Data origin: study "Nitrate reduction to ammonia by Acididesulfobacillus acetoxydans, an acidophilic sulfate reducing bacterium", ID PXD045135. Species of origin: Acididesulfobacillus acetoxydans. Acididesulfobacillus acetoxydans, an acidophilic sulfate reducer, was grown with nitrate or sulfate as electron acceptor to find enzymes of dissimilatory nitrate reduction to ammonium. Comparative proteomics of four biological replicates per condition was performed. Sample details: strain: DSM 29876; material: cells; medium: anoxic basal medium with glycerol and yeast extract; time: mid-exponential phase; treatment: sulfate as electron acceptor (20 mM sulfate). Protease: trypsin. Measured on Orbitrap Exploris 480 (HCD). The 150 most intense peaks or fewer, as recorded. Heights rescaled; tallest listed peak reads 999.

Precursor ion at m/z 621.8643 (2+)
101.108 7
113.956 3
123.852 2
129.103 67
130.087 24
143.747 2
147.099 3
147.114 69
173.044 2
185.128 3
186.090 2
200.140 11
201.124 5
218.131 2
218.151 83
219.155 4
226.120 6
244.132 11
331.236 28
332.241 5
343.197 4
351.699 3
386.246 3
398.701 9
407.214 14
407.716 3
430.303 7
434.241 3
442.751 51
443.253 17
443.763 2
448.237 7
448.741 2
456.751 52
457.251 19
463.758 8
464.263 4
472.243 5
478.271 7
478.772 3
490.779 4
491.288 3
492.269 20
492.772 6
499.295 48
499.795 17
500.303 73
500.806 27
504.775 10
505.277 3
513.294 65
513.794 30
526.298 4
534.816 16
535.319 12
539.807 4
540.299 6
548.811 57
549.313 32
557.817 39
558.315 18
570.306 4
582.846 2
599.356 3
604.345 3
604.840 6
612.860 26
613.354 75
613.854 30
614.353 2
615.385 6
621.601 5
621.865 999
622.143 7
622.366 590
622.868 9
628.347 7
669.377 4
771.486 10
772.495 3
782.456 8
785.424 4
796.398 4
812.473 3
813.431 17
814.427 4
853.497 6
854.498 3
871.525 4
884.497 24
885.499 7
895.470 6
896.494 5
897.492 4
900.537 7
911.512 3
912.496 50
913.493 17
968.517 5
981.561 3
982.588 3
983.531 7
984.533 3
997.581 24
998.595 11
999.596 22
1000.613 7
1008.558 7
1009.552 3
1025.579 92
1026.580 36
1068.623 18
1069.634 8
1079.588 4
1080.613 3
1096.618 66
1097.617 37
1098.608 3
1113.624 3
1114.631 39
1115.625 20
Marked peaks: 147.114 is y1 +K; 218.151 is y2 +A; 331.236 is y3 +L; 430.303 is y4 +V; 615.385 is y6 +GQ; 771.486 is y7 +R; 386.246 is y7++; 900.537 is y8 +E; 999.596 is y9 +V; 500.303 is y9++; 1114.631 is y10 +D; 557.817 is y10++; 244.132 is b2 +KD; 343.197 is b3 +V; 472.243 is b4 +E; 628.347 is b5 +R; 813.431 is b7 +GQ; 407.214 is b7++; 912.496 is b8 +V; 456.751 is b8++; 1025.579 is b9 +L; 513.294 is b9++; 1096.618 is b10 +A; 548.811 is b10++; 129.103 is y1-H2O; 130.087 is y1-NH3; 200.140 is y2-H2O; 201.124 is y2-NH3; 226.120 is b2-H2O; 796.398 is b7-NH3; 398.701 is b7-NH3++; 895.470 is b8-NH3; 448.237 is b8-NH3++; 1008.558 is b9-NH3; 504.775 is b9-NH3++; 1079.588 is b10-NH3; 539.807 is b10-H2O++; 540.299 is b10-NH3++; 101.108 is a1; 884.497 is a8; 997.581 is a9; 1068.623 is a10; 612.860 is p-H2O++; 613.354 is p-NH3++; 621.865 is p++; 185.128 is internal LA; 219.155 is y2 13C; 332.241 is y3 13C; 407.716 is b7++ 13C; 448.741 is b8-NH3++ 13C; 457.251 is b8++ 13C; 500.806 is y9++ 13C; 505.277 is b9-NH3++ 13C; 513.794 is b9++ 13C; 549.313 is b10++ 13C; 558.315 is y10++ 13C; 613.854 is p-NH3++ 13C; 614.353 is p-NH3++ 13C2; 622.366 is p++ 13C; 622.868 is p++ 13C2; 772.495 is y7 13C; 814.427 is b7 13C; 885.499 is a8 13C; 913.493 is b8 13C; 1026.580 is b9 13C; 1069.634 is a10 13C; 1097.617 is b10 13C; 1115.625 is y10 13C
First choice: KDVERGQVLAK (prob. 0.99)
Molecular formula: C53H95N17O17 | Share of listed intensity explained: 89% | Backbone bonds with an ion: 9 of 10 | Protein match: Elongation factor Tu (tuf, A0A8S0W6T7) | Position in protein: 291-301 | Order taken from the database: G6-Q7